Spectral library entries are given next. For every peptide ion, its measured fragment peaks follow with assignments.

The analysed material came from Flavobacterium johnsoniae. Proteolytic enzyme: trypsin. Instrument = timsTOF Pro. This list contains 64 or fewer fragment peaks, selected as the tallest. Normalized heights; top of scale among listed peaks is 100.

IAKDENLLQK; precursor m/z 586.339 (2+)
240.40 6
257.16 14
258.14 6
275.17 19
295.20 2
339.17 6
343.16 4
359.12 7 internal-DEN
388.26 3 y3
389.26 7
396.26 5
416.21 5
420.72 6
428.25 9 b4
444.21 5 internal-AKDE
470.29 5
472.20 4
485.77 12 y8-NH3++
486.79 5
487.21 8
495.23 4
495.78 4
498.18 6
501.34 7 y4
503.77 7
521.28 10 y9-NH3++
529.80 34 y9++
537.34 3
550.26 4
555.27 7
557.29 5 b5
558.29 3
568.27 5
581.22 7
583.29 4
600.29 5
601.30 6
611.31 3
615.39 8 y5
624.26 5
667.40 6
671.34 4 b6
706.42 4
711.32 5
745.43 13
754.37 4
767.40 7 b7-NH3
785.41 6
841.44 3 y7-H2O
841.50 4
842.45 7
859.46 19 y7
861.61 3
862.46 7
880.47 5 b8-NH3
895.45 5
897.48 4
898.50 4
969.54 4 y8-H2O
979.58 3
987.55 42 y8
1042.55 4
1059.59 9
1171.67 100 prec
Estimated confidence: confident